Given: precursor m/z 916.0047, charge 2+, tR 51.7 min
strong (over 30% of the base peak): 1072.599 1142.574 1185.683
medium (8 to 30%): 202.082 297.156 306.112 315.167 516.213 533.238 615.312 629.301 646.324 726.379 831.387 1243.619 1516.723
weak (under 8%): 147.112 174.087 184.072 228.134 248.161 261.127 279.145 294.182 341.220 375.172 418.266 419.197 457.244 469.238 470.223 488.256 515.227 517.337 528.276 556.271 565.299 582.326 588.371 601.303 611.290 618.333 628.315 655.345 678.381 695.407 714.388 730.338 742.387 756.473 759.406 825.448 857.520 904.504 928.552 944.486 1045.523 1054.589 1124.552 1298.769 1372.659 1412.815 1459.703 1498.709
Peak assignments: 147.112 y1 +K, 248.161 y2 +T, 418.266 y4 +AV, 517.337 y5 +V, 588.371 y6 +A, 904.504 y10, 1072.599 y12 +PA, 1185.683 y13 +I, 1298.769 y14 +I, 1412.815 y15 +N, 306.112 b3 +SAM(+15.99), 419.197 b4 +L, 533.238 b5 +N, 646.324 b6 +I, 759.406 b7 +I, 1054.589 y12-18, 469.238 b5-64, 515.227 b5-18, 516.213 b5-17, 582.326 b6-64, 628.315 b6-18, 629.301 b6-17, 695.407 b7-64, 742.387 b7-17, 228.134 int(LN), 261.127 int(M(+15.99)L), 341.220 int(LNI), 375.172 int(M(+15.99)LN), 488.256 int(M(+15.99)LNI)
Leading candidate: SAM(+15.99)LNIIPASTGAAVAVTK
Confidence: confident
Alternatives: nothing close
Formula: C79H139N21O26S | Theoretical neutral mass: 1829.9921 Da | Matched intensity: 56% | Bond coverage: 11 of 18
Probable second peptide in the scan: NSIGSETPTITDSAYFK (2+), giving 202.082 b2, 294.182 y2, 315.167 b3, 457.244 y3, 615.312 y5, 730.338 y6, 831.387 y7, 1045.523 y9, 1142.574 y10, 1243.619 y11, 1372.659 y12, 1459.703 y13, 1516.723 y14

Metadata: Sample organism: Maribacter sp. MAR_2009_72. Experimental condition: strain: MAR_2009_72 (DSM 29384); material: cells; medium: HaHa_100V with 0.3 g/L casamino acids; treatment: galactose; dose: 2 g/L; time: harvest at OD600 0.25. Proteins were digested with trypsin. Measured on Q Exactive HF (HCD).